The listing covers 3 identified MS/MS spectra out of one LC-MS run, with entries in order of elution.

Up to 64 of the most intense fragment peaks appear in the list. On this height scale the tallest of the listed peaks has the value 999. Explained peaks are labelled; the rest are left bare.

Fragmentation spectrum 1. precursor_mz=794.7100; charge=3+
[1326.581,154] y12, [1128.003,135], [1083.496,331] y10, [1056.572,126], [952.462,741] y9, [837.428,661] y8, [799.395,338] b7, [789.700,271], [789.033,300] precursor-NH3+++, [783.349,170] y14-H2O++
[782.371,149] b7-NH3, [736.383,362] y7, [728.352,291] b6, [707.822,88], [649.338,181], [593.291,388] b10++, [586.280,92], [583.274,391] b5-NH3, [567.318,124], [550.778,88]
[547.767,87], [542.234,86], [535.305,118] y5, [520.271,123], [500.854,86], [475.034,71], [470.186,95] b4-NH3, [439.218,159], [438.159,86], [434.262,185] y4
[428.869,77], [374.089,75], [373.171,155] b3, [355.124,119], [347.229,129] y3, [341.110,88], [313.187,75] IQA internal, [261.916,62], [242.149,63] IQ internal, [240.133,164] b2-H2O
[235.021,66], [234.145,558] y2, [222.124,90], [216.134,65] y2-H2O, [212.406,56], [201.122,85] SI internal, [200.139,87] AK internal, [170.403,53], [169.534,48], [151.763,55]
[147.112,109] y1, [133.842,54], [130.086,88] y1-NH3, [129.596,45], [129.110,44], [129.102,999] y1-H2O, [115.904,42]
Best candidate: KEDNIQAKEENMDTSNTSISK (prob. 99%)
Modifications: none | Bonds covered: 14 of 20 | Protein: La-related protein 7 (LARP7, Q4G0J3) | Residues: 230-250

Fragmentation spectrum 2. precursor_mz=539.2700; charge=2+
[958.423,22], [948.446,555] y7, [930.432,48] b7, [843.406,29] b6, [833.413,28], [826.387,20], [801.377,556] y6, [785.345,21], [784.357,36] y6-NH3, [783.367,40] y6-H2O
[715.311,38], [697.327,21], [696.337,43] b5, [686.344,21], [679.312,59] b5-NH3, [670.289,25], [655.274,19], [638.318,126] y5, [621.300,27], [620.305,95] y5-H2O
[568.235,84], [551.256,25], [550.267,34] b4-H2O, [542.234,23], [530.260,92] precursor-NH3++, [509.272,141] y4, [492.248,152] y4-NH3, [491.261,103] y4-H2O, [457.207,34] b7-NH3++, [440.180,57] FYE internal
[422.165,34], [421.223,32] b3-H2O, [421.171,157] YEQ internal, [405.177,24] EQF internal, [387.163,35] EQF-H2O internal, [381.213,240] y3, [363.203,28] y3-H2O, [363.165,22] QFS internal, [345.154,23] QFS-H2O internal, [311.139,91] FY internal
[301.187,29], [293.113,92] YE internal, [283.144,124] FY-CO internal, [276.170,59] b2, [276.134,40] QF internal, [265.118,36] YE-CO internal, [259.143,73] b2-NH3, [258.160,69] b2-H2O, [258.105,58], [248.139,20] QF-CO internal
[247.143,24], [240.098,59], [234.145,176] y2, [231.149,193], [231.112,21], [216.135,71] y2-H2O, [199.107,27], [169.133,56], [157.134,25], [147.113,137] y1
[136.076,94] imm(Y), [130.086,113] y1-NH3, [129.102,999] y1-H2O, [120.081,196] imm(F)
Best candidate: KFYEQFSK with an M+1 precursor (prob. 90%)
Modifications: none | Bonds covered: 7 of 7 | Protein: Heat shock protein HSP 90-alpha (HSP90AA1, P07900) | Residues: 436-443

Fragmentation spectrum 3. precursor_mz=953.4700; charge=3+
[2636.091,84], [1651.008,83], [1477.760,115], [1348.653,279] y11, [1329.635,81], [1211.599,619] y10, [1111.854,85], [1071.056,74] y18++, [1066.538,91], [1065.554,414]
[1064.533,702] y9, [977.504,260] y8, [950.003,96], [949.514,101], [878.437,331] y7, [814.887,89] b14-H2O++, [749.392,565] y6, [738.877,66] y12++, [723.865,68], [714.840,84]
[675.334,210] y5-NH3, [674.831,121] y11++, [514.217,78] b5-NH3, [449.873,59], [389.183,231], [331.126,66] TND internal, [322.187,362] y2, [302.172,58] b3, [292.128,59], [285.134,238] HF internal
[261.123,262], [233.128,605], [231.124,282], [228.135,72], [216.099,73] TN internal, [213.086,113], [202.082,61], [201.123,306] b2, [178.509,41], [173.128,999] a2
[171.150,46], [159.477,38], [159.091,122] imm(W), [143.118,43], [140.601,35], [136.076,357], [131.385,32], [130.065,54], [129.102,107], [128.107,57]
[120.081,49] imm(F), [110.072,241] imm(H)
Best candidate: SLTNDWEDHLAVKHFSVEGQLEFR with an M+1 precursor (prob. 85%); else anything else (prob. 15%)
Modifications: none | Bonds covered: 11 of 23

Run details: The sample was taken from Homo sapiens. The proteins underwent trypsin digestion. MS/MS fragmentation: HCD.